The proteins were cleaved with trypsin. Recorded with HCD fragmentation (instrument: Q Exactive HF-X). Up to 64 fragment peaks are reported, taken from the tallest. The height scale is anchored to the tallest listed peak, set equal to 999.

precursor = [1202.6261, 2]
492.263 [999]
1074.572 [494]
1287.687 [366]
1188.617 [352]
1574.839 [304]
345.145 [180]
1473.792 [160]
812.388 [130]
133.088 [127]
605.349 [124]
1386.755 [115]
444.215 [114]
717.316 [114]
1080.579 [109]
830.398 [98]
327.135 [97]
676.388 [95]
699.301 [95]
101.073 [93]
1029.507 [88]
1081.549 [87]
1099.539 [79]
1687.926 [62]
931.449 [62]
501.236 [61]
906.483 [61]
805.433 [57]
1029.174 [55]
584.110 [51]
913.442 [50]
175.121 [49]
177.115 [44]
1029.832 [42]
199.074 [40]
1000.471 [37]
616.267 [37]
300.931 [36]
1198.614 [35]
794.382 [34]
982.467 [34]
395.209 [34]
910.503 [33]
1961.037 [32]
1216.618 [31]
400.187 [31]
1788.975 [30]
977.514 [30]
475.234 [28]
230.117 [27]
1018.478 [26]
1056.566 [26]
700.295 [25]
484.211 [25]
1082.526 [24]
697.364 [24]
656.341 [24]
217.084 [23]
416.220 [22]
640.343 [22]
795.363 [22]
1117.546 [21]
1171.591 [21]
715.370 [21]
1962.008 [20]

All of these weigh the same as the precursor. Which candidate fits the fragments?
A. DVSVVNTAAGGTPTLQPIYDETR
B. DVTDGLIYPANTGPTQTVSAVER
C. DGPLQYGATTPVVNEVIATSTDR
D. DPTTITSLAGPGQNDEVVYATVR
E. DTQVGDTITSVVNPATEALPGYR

E, which is DTQVGDTITSVVNPATEALPGYR.

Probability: 99%
Explained peaks: 175.121 y1+ | 395.209 y3+ | 492.263 y4+ | 605.349 y5+ | 676.388 y6+ | 805.433 y7+ | 906.483 y8+ | 977.514 y9+ | 1074.572 y10+ | 1188.617 y11+ | 1287.687 y12+ | 1386.755 y13+ | 1473.792 y14+ | 1574.839 y15+ | 1687.926 y16+ | 1788.975 y17+ | 1961.037 y19+ | 217.084 b2+ | 345.145 b3+ | 444.215 b4+ | 501.236 b5+ | 616.267 b6+ | 717.316 b7+ | 830.398 b8+ | 931.449 b9+ | 1018.478 b10+ | 1117.546 b11+ | 1216.618 b12+ | 475.234 y4-NH3+ | 1056.566 y10-H2O+ | 1171.591 y11-NH3+ | 199.074 b2-H2O+ | 327.135 b3-H2O+ | 484.211 b5-NH3+ | 699.301 b7-H2O+ | 700.295 b7-NH3+ | 812.388 b8-H2O+ | 913.442 b9-H2O+ | 1000.471 b10-H2O+ | 1099.539 b11-H2O+ | 1198.614 b12-H2O+ | 416.220 a4+ | 230.117 internal-TQ | 400.187 internal-QVGD | 101.073 imm(Q)